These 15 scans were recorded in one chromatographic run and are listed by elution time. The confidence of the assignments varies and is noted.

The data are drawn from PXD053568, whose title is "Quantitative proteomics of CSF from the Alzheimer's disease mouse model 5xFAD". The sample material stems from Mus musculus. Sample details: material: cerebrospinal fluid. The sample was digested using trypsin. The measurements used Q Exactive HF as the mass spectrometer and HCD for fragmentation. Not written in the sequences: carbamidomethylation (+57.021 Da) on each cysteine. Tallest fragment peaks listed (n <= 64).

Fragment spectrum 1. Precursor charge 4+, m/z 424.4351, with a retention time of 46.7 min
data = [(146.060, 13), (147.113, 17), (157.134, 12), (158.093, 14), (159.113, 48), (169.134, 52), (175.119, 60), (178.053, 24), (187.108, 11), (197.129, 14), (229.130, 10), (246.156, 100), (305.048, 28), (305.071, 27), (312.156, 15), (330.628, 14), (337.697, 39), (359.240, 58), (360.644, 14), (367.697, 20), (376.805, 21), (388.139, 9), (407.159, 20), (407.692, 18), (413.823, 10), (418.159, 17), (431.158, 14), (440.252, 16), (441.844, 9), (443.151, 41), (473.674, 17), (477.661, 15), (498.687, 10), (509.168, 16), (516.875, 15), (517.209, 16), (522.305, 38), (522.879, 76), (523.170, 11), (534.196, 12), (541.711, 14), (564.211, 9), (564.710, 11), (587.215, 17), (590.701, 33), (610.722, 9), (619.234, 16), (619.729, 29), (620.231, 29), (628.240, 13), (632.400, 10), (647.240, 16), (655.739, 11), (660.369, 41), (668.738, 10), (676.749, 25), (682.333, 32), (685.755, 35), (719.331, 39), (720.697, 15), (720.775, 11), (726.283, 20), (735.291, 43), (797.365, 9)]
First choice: KPVDQYEDCYLAR, carrying a calcium ion in place of two protons (+37.947 Da) at an undetermined site
Assignment confidence: 90%
What each peak is:
158.093: y(1)-NH3
175.119: y(1)
229.130: y(2)-NH3
246.156: y(2)
312.156: int. PVD
359.240: y(3)
407.159: int. DQY
418.159: y(6)^2
440.252: b(4)
473.674: y(7)-H2O^2
498.687: b(8)-NH3^2
522.305: y(4)
564.211: y(8)^2
564.710: y(8)^2 13C
587.215: b(9)^2
619.234: y(9)-H2O^2
619.729: y(9)-NH3^2
620.231: y(9)-NH3^2 13C
628.240: y(9)^2
676.749: y(10)-H2O^2
682.333: y(5)
685.755: y(10)^2
726.283: y(11)-H2O^2
735.291: y(11)^2

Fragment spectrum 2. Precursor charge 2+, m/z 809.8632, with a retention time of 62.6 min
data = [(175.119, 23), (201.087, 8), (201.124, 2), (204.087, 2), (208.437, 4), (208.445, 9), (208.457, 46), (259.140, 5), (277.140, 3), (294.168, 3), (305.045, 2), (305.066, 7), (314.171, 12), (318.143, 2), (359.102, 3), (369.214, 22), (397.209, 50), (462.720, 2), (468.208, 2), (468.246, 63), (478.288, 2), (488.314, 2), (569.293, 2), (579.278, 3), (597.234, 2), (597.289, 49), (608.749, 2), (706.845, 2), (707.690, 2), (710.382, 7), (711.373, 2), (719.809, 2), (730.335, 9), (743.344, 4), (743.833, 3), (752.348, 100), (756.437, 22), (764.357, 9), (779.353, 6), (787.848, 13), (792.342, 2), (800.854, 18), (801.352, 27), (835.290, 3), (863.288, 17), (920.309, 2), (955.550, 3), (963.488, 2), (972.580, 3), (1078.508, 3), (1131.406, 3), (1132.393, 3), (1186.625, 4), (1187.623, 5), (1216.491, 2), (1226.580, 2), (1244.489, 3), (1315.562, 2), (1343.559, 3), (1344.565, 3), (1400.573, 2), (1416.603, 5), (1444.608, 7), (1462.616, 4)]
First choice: no confident match

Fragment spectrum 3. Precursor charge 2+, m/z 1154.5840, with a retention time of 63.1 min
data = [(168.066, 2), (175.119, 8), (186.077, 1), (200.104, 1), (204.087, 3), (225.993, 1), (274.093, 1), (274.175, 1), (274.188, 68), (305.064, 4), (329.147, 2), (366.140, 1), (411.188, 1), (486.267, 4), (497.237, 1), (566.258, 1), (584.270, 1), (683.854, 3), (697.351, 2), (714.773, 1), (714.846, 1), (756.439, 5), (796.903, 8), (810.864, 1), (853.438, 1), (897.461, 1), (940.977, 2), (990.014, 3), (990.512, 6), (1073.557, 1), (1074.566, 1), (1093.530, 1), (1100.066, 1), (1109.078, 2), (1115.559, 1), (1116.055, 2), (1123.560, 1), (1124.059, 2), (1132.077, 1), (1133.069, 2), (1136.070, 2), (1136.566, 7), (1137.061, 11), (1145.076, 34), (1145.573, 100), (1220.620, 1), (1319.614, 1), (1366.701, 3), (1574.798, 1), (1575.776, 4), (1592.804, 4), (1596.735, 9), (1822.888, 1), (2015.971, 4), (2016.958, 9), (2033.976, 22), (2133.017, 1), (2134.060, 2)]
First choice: QAEVSSIPEHLTNCVRPDVR with an M+1 precursor
Assignment confidence: 90%
What each peak is:
175.119: y(1)
200.104: b(2)
274.188: y(2)
329.147: b(3)
411.188: b(4)-NH3
486.267: y(4)
497.237: b(5)-H2O
584.270: b(6)-H2O
683.854: y(11)^2
697.351: b(7)-H2O
796.903: y(13)^2
853.438: y(14)^2
990.014: y(17)^2
990.512: y(17)^2 13C
1145.076: p-H2O^2
1145.573: p-NH3^2
1366.701: y(11)
1574.798: y(13)-H2O
1575.776: y(13)-NH3
1592.804: y(13)
2015.971: b(18)-H2O
2016.958: b(18)-NH3
2033.976: b(18)
2133.017: b(19)

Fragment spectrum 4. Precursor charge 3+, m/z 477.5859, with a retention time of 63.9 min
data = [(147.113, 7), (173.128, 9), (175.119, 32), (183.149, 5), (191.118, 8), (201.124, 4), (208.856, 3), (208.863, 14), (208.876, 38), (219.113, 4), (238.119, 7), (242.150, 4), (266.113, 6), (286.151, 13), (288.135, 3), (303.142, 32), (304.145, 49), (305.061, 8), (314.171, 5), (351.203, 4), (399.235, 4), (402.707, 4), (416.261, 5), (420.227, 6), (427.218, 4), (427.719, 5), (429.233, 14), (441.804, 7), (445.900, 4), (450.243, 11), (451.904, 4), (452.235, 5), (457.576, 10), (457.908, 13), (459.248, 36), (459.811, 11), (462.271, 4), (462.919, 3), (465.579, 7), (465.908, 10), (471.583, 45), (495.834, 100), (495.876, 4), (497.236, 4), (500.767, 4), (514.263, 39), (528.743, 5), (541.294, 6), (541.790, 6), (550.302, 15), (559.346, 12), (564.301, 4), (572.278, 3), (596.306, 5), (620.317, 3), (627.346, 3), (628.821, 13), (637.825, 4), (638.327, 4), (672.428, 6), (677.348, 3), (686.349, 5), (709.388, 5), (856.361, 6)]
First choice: RIEDLHLLVER with a calcium ion in place of two protons (+37.947 Da); the site is not settled
Assignment confidence: 90%
What each peak is:
175.119: y(1)
191.118: b(3)-H2O^2
399.235: b(3)
402.707: y(6)^2
450.243: y(7)-H2O^2
459.248: y(7)^2
471.583: p-H2O^3
497.236: b(4)-NH3
514.263: b(4)
572.278: y(9)-H2O^2
627.346: b(5)
628.821: b(10)^2
637.825: y(10)^2
638.327: y(10)^2 13C

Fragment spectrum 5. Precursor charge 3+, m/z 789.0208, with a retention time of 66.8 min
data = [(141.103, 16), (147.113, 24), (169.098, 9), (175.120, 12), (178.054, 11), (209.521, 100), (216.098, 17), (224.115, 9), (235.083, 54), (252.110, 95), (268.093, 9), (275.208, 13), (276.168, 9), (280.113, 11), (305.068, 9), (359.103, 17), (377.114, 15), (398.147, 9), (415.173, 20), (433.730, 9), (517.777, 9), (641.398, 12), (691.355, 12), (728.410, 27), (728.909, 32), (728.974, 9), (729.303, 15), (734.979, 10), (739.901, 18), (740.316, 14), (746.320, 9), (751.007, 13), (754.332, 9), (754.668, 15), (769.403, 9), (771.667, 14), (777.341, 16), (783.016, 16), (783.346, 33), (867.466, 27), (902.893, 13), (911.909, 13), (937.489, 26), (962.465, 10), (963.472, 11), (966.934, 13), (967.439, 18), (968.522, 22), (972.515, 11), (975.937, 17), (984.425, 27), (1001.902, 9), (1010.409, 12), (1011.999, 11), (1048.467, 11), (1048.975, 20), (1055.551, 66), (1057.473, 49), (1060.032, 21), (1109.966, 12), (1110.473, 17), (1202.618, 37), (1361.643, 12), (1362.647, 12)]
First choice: NHYQAEVFSVNFAESEEAKK with a calcium ion in place of two protons (+37.947 Da) (unlocalised)
Assignment confidence: 40%
What each peak is:
147.113: y(1)
224.115: a(2)
235.083: b(2)-NH3
252.110: b(2)
275.208: y(2)
398.147: b(3)-NH3
415.173: b(3)
691.355: y(6)
729.303: b(12)-NH3^2
751.007: y(19)^3
783.016: p-H2O^3
783.346: p-NH3^3
911.909: y(16)^2
966.934: y(17)-H2O^2
967.439: y(17)-NH3^2
975.937: y(17)^2
1001.902: b(17)-NH3^2
1010.409: b(17)^2
1048.467: y(18)-H2O^2
1048.975: y(18)-NH3^2
1057.473: y(18)^2
1109.966: b(19)^2
1110.473: b(19)^2 13C

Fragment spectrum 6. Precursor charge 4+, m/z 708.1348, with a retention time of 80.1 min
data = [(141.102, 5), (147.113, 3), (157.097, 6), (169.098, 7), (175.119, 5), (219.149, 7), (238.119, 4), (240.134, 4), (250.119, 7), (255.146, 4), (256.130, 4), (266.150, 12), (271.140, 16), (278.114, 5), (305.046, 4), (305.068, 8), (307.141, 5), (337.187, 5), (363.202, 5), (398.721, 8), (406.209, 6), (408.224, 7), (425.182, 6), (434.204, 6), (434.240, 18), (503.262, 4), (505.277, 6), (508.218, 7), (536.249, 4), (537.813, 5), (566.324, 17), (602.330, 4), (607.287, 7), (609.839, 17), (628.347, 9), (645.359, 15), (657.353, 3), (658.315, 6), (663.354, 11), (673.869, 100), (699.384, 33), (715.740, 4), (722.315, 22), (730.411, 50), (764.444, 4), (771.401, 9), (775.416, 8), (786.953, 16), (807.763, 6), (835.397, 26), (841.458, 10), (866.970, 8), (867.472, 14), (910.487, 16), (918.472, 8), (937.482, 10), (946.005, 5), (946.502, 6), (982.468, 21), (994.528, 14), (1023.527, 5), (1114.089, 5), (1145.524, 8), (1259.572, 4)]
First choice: AAPPAPPPAAPASCLLGASGGPRPQPGLPR with an M+1 precursor
Assignment confidence: 99%
What each peak is:
141.102: int. AP-CO
169.098: int. AP
175.119: y(1)
238.119: int. PAS-H2O
240.134: b(3)
255.146: y(2)-NH3
256.130: int. PAS
266.150: int. APP
337.187: b(4)
363.202: int. PPAP
408.224: b(5)
434.240: int. PPPAA
505.277: b(6)
537.813: y(10)^2
566.324: y(11)^2
602.330: b(7)
609.839: y(12)^2
645.359: y(13)^2
663.354: y(20)^3
673.869: y(14)^2
699.384: b(8)
730.411: y(15)^2
764.444: y(7)
775.416: y(24)^3
786.953: y(16)^2
807.763: y(25)^3
841.458: b(10)
866.970: y(17)^2
867.472: y(17)^2 13C
910.487: y(18)^2
937.482: y(19)-NH3^2
946.005: y(19)^2
946.502: y(19)^2 13C
994.528: y(20)^2
1114.089: y(23)^2

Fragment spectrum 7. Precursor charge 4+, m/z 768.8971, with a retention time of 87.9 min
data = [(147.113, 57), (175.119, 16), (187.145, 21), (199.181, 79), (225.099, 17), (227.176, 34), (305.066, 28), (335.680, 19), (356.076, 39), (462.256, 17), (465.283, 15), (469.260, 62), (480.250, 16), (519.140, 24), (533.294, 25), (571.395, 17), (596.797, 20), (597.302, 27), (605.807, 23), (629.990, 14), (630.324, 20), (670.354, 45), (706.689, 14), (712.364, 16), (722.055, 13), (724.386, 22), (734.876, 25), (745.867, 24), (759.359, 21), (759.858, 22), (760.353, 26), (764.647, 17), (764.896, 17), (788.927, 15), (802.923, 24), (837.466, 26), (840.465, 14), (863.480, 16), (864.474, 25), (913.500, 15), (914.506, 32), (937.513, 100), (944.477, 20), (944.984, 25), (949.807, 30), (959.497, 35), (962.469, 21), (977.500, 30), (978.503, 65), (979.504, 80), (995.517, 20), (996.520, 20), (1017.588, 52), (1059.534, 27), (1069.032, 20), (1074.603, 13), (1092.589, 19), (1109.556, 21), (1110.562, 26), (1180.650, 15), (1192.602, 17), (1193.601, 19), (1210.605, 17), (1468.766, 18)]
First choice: no peptide assigned

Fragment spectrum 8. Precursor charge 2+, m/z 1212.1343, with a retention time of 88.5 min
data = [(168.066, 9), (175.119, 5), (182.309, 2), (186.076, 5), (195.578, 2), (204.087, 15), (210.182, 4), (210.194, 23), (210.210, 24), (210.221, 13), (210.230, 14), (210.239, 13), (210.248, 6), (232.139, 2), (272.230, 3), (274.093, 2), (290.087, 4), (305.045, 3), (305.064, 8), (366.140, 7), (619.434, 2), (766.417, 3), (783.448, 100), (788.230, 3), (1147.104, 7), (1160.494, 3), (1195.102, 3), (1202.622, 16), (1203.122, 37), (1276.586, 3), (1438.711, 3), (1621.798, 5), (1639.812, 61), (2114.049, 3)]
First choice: EGAIHREELVYNLDPLNNLGR with an M+1 precursor
Assignment confidence: 60%
What each peak is:
175.119: y(1)
232.139: y(2)
766.417: y(7)-NH3
783.448: y(7)
1147.104: y(20)^2
1202.622: p-H2O^2
1203.122: p-NH3^2
1621.798: b(14)-H2O
1639.812: b(14)

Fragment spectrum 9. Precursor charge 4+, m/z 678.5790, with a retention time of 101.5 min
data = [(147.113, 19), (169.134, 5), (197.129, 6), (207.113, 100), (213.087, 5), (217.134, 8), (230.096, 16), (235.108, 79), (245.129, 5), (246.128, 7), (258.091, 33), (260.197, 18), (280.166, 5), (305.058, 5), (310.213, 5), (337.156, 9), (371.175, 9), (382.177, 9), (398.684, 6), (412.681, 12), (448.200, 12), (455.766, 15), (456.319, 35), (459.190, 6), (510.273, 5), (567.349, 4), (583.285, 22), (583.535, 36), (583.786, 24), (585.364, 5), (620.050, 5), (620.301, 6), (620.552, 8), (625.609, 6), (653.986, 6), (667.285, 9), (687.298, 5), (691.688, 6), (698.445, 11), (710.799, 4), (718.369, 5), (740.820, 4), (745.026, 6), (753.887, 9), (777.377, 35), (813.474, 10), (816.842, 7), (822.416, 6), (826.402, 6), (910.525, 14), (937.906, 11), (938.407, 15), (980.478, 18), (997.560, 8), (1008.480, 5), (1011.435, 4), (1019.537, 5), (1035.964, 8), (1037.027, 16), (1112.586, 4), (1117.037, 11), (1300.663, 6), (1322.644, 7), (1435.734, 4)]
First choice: AYFPCIGCVHAISTDSPDLEPVLK and a sodium ion in place of a proton (+21.982 Da), position not fixed by the fragments
Assignment confidence: 90%
What each peak is:
147.113: y(1)
169.134: int. PV-CO
197.129: int. PV
207.113: a(2)
213.087: int. PD
217.134: int. FP-CO
230.096: int. PC-CO
235.108: b(2)
245.129: int. FP
258.091: int. PC
260.197: y(2)
310.213: int. PVL
371.175: int. PCI
382.177: b(3)
455.766: y(8)^2
456.319: y(4)
567.349: y(5)-H2O
583.285: y(21)^4
583.535: y(21)^4 13C
583.786: y(21)^4 13C2
585.364: y(5)
620.050: y(22)^4
620.301: y(22)^4 13C
620.552: y(22)^4 13C2
653.986: y(18)^3
687.298: int. PCIGCV
691.688: y(19)^3
698.445: y(6)
718.369: y(13)^2
745.026: y(20)^3
753.887: y(14)^2
777.377: y(21)^3
813.474: y(7)
822.416: y(15)^2
826.402: y(22)^3
910.525: y(8)
980.478: y(18)^2
997.560: y(9)
1037.027: y(19)^2
1117.037: y(20)^2
1322.644: y(12)
1435.734: y(13)

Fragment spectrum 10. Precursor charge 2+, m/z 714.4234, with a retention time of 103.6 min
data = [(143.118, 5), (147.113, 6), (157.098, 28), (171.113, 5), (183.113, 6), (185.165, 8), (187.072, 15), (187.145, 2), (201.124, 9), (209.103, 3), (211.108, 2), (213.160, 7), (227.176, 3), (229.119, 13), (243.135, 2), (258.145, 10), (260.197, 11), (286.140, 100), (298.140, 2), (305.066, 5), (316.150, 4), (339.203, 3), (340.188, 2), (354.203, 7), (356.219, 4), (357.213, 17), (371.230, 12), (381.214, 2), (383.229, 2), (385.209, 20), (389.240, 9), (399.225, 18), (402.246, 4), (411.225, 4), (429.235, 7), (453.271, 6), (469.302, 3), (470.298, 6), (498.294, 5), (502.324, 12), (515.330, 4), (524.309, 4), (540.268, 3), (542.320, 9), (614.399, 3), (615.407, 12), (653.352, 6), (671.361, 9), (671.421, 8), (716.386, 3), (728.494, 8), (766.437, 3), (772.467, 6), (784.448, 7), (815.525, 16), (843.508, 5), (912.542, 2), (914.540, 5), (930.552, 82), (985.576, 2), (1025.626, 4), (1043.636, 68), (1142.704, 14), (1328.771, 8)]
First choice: VGEVLN[Deamidated]SILLELK
Assignment confidence: 99%
What each peak is:
147.113: y(1)
157.098: b(2)
183.113: int. SI-H2O
185.165: int. VL-CO
187.072: int. GE
201.124: int. SI
211.108: int. EV-H2O
213.160: int. VL
227.176: int. IL
229.119: int. EV
243.135: int. LE
258.145: a(3)
260.197: y(2)
286.140: b(3)
298.140: int. LN[Deamidated]S-H2O
316.150: int. LN[Deamidated]S
356.219: int. LLE
357.213: a(4)
371.230: y(3)-H2O
385.209: b(4)
389.240: y(3)
399.225: int. GEVL
429.235: int. LN[Deamidated]SI
469.302: int. ILLE
470.298: a(5)
498.294: b(5)
502.324: y(4)
615.407: y(5)
728.494: y(6)
815.525: y(7)
912.542: y(8)-H2O
930.552: y(8)
1025.626: y(9)-H2O
1043.636: y(9)
1142.704: y(10)
1328.771: y(12)

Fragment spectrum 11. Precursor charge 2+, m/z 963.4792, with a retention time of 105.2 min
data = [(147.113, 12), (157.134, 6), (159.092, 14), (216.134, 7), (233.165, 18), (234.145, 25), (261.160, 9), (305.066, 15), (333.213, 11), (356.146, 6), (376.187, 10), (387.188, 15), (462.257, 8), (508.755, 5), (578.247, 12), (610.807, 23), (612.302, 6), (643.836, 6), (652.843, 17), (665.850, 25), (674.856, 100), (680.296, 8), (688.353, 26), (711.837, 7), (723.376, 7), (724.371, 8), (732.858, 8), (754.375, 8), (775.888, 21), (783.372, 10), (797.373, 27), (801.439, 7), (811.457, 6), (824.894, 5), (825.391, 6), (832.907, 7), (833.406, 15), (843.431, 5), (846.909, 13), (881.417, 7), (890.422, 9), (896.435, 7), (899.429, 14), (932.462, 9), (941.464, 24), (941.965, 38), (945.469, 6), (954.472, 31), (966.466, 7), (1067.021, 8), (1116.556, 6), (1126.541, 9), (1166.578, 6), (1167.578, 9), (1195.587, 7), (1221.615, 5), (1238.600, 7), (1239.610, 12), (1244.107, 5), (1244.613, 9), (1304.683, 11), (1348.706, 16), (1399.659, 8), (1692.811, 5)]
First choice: unassigned

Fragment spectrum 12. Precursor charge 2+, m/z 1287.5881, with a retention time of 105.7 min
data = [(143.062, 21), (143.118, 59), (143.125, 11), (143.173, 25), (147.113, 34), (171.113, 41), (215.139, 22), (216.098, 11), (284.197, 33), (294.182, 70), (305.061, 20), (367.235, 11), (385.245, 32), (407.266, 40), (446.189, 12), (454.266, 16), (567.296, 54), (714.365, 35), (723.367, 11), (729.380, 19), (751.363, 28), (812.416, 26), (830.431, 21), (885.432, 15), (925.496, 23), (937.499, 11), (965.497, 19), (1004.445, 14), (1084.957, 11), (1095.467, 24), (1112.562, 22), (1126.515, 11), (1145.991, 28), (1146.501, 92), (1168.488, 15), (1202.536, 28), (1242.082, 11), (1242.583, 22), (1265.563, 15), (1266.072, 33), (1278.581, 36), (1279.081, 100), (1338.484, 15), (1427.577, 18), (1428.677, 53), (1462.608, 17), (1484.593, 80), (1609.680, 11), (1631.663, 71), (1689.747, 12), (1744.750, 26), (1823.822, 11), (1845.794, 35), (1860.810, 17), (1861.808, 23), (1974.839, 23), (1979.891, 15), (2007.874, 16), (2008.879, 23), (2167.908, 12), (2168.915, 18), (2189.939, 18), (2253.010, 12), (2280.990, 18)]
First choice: unidentified

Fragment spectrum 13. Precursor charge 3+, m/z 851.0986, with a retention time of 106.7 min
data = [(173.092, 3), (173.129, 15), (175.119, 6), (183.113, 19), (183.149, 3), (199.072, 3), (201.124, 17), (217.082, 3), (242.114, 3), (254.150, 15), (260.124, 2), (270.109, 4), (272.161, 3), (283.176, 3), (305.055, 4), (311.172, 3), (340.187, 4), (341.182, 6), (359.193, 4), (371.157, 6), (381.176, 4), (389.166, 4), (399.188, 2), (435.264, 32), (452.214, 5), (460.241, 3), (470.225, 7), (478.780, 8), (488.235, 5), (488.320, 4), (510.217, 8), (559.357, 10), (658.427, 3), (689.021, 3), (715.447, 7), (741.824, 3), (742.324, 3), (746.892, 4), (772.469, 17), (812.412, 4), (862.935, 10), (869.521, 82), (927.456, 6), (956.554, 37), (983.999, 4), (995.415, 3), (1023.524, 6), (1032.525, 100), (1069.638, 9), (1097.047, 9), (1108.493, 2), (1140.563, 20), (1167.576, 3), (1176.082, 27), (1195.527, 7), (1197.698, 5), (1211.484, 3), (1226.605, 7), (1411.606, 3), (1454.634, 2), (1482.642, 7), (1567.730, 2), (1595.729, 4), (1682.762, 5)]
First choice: no confident match

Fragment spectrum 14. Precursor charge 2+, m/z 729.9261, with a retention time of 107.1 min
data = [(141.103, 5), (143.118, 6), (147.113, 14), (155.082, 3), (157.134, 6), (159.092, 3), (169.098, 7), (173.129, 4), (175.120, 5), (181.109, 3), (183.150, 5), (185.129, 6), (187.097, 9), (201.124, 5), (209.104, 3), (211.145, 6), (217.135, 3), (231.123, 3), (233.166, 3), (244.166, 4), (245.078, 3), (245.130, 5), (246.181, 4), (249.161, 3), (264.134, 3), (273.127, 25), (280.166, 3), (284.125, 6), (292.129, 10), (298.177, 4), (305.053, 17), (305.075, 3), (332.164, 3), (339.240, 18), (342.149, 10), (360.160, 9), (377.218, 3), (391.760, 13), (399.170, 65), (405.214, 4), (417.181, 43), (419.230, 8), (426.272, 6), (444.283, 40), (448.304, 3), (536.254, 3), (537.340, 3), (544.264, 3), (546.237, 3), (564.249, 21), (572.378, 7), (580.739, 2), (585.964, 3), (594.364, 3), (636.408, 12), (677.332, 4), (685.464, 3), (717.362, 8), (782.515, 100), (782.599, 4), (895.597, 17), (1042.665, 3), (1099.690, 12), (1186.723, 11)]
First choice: [Formyl]-MLSGFIPLKPTVK
Assignment confidence: 90%
What each peak is:
147.113: y(1)
173.129: int. LS-CO
183.150: int. IP-CO
201.124: int. LS
211.145: int. IP
245.130: a(2)
246.181: y(2)
273.127: b(2)
280.166: int. PTV-H2O
292.129: int. SGF
298.177: int. PTV
332.164: a(3)
339.240: int. PLK
342.149: b(3)-H2O
360.160: b(3)
391.760: y(7)^2
399.170: b(4)-H2O
405.214: int. LSGF
417.181: b(4)
426.272: y(4)-H2O
444.283: y(4)
448.304: y(8)^2
536.254: a(5)
537.340: int. PLKPT
546.237: b(5)-H2O
564.249: b(5)
572.378: y(5)
636.408: int. PLKPTV
677.332: b(6)
685.464: y(6)
782.515: y(7)
895.597: y(8)
1042.665: y(9)
1099.690: y(10)
1186.723: y(11)

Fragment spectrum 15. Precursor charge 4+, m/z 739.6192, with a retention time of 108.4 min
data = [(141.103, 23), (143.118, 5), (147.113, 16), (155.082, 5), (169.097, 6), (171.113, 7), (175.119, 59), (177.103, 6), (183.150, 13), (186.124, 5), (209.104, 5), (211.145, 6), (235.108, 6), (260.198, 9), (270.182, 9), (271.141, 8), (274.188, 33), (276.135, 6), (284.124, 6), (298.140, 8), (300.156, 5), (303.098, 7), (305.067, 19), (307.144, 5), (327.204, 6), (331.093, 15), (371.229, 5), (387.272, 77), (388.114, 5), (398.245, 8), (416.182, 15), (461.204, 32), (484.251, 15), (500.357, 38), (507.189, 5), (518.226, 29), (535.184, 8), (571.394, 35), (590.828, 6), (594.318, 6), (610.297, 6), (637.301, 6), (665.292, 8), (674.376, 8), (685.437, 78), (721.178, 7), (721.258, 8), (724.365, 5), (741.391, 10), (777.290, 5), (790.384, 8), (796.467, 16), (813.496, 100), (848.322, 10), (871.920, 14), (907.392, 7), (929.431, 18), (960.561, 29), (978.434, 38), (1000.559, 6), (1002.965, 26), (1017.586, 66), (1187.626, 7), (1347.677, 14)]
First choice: NGVNVISGPIFDYNYN[Deamidated]GLRDIEDEIK
Assignment confidence: 70%
Alternatives: NGVNVISGPIFDYN[Deamidated]YNGLRDIEDEIK (15%)
What each peak is (top candidate):
147.113: y(1)
260.198: y(2)
271.141: b(3)
371.229: y(3)-H2O
484.251: b(5)
594.318: y(10)^2
724.365: b(8)-NH3
741.391: b(8)
790.384: y(13)^2
871.920: y(14)^2
929.431: y(15)^2
1002.965: y(16)^2
1187.626: y(10)